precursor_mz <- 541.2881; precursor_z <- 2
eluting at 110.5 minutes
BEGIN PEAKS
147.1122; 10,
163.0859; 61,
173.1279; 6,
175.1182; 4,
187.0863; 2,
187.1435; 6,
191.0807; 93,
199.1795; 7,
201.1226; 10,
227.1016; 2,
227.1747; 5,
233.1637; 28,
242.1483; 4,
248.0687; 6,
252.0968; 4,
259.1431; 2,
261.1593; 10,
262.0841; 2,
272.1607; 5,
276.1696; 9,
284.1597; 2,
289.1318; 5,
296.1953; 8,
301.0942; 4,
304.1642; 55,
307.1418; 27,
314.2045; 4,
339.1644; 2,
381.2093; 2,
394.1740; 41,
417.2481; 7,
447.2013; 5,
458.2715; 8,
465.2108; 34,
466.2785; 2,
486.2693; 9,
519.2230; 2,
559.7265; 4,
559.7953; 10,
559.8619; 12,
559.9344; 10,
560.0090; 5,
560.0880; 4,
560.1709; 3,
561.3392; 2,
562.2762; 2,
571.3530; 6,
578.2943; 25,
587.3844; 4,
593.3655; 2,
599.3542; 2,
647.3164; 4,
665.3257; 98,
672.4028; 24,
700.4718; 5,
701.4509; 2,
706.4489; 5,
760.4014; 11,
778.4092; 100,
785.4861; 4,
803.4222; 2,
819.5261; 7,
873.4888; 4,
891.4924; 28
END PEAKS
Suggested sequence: [Carbamyl]-FILSLASC[Carbamidomethyl]K
ID confidence: 0.99
Mods: carbamylation on the N-terminus and carbamidomethylation on C8 | Error: -2.0 ppm | Precursor neutral mass: 1080.562 Da
Interpreted peaks: 147.1122 [y1], 163.0859 [a1], 173.1279 [LS-CO internal], 191.0807 [b1], 199.1795 [IL-CO internal], 201.1226 [LS internal], 227.1747 [IL internal], 248.0687 [SC[Carbamidomethyl] internal], 272.1607 [SLA internal], 276.1696 [a2], 289.1318 [y2-H2O], 296.1953 [ILS-H2O internal], 304.1642 [b2], 307.1418 [y2], 314.2045 [ILS internal], 394.1740 [y3], 417.2481 [b3], 447.2013 [y4-H2O], 465.2108 [y4], 486.2693 [b4-H2O], 578.2943 [y5], 599.3542 [b5-H2O], 647.3164 [y6-H2O], 665.3257 [y6], 760.4014 [y7-H2O], 778.4092 [y7], 873.4888 [y8-H2O], 891.4924 [y8]

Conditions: The biological material was derived from Homo sapiens. Sample conditions: strain: NB4; material: cells; medium: RPMI-1640; method: label-free nanoLC-MS/MS, Q Exactive, Top10 HCD. Protease: trypsin. Fragmented using HCD.